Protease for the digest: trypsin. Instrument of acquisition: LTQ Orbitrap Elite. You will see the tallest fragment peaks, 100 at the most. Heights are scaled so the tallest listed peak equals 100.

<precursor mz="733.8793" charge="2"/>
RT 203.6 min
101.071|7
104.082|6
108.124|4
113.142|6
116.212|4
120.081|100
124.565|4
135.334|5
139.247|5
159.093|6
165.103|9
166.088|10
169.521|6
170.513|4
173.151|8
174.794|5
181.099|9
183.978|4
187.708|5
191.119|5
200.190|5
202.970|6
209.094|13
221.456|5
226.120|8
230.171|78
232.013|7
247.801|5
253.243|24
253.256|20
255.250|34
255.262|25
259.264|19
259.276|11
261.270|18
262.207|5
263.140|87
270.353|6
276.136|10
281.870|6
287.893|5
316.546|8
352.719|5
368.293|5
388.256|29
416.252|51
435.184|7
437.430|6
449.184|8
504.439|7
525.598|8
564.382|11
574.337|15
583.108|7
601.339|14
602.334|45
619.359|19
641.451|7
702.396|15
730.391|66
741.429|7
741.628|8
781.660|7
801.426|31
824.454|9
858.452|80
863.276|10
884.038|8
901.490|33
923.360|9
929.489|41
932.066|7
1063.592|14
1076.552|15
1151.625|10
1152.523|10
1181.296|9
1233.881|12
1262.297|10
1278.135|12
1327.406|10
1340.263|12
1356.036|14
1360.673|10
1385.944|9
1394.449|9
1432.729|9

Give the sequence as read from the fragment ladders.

Given a precursor m/z of 733.8793 and a charge of 2+, the neutral mass equals 1465.744 Da.

From the N-terminus, the b series, with one proton (1.007) as its origin:
b1 416.252: +415.245 = W with the terminal +229.16
b2 602.334: +186.082 = W
b3 730.391: +128.057 = Q
b4 801.426: +71.035 = A
b5 858.452: +57.026 = G
b6 929.489: +71.037 = A
b7 1076.552: +147.063 = F
Mass difference, last b ion to MH+ minus H2O: 372.19 = an open gap

The steps fix [+229.1629]-WWQAGAF[372.19], where a mass stands for residues that they leave open.

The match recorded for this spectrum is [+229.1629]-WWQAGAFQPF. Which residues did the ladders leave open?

QPF weighs 372.180, for the gap of 372.19.
Total: 1465.735 Da calculated, 1465.744 Da from the precursor.

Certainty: near certain, 99%
Interpreted peaks: y1 (166.088), y2 (263.140), b1 (416.252), b2 (602.334), b3 (730.391), b4 (801.426), b5 (858.452), b6 (929.489), b7 (1076.552), a1 (388.256), a2 (574.337), a3 (702.396), a6 (901.490), QP internal (226.120), FQ internal (276.136), Imm-Q (101.071), Imm-F (120.081), Imm-W (159.093), cleaved tag (230.171)